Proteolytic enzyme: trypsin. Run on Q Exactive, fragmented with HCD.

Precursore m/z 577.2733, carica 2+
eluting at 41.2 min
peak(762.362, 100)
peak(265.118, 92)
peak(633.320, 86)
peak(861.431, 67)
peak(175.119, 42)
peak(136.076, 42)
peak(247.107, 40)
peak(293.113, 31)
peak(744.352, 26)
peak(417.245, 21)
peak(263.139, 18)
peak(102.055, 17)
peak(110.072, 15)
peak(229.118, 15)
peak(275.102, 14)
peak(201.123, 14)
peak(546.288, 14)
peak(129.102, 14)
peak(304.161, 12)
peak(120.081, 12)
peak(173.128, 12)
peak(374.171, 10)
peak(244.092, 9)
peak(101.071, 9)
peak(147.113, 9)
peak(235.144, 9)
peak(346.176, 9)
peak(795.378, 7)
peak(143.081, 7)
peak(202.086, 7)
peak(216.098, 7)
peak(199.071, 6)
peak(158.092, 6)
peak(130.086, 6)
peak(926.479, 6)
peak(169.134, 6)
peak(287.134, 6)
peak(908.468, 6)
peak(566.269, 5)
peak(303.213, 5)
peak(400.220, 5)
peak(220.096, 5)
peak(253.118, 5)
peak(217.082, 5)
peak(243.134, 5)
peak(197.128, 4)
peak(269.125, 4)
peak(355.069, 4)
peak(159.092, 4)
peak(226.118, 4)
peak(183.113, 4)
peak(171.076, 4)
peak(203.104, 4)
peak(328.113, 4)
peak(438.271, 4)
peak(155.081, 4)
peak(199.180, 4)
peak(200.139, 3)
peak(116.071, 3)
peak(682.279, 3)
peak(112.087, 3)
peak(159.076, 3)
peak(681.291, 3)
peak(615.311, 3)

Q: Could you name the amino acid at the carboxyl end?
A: Arginine, written R.

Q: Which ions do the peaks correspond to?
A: 175.119 (y1) | 304.161 (y2) | 417.245 (y3) | 546.288 (y4) | 633.320 (y5) | 762.362 (y6) | 861.431 (y7) | 293.113 (b2) | 158.092 (y1-NH3) | 287.134 (y2-NH3) | 400.220 (y3-NH3) | 615.311 (y5-H2O) | 744.352 (y6-H2O) | 275.102 (b2-H2O) | 374.171 (b3-H2O) | 102.055 (a1) | 265.118 (a2) | 199.071 (int. ES-H2O) | 201.123 (int. VE-CO) | 217.082 (int. ES) | 229.118 (int. VE) | 235.144 (int. YV-CO) | 243.134 (int. EL) | 263.139 (int. YV) | 112.087 (imm R-NH3) | 136.076 (imm Y)

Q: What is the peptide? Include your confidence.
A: EYVESELER (0.99)

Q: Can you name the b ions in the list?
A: b2.